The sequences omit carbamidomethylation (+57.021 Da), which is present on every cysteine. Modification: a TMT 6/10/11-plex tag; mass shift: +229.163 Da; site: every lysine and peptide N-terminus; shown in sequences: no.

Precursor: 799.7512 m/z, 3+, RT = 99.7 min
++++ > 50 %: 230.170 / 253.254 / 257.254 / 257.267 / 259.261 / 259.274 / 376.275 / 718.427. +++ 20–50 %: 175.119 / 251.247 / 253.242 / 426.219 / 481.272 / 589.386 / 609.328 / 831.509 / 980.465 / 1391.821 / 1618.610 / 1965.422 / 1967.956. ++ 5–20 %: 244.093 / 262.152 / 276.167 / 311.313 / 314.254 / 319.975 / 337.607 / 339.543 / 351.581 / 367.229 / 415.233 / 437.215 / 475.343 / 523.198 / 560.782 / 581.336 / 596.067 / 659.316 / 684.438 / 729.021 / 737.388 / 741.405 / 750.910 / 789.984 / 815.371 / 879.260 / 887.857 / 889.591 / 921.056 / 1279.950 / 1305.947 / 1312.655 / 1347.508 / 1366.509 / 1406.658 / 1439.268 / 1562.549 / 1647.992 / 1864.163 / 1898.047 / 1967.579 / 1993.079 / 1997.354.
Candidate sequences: {"HNQQNETLNEELENVK": 0.99}
Mods: only the fixed ones
Molecular formula: C95[13C]8H167N27[15N]2O36
Monoisotopic mass: 2396.2338 Da
Precursor mass error: -0.8 ppm
Backbone bonds with an ion: 11 of 15
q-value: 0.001
From protein: Myosin heavy chain (MGAL_10B062845, A0A8B6EPW8)
Position in protein: 726-741
Peak annotations:
- cleaved tag, 230.170
- b1, 367.229
- y1, 376.275
- b5^2+, 426.219
- y2, 475.343
- b2, 481.272
- a3, 581.336
- y3, 589.386
- b3, 609.328
- y4, 718.427
- b4, 737.388
- y5, 831.509
- b6, 980.465

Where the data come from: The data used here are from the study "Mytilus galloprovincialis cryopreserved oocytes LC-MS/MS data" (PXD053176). The origin of the sample is Mytilus galloprovincialis. Experimental condition: material: oocytes; multiplexed conditions: seawater control, DMSO 1.5 M, ethylene glycol 1.5 M, each cryoprotectant with flash freezing or monitored slow freezing; fraction: 1. Protease used: trypsin. Spectrometer: LTQ Orbitrap Elite.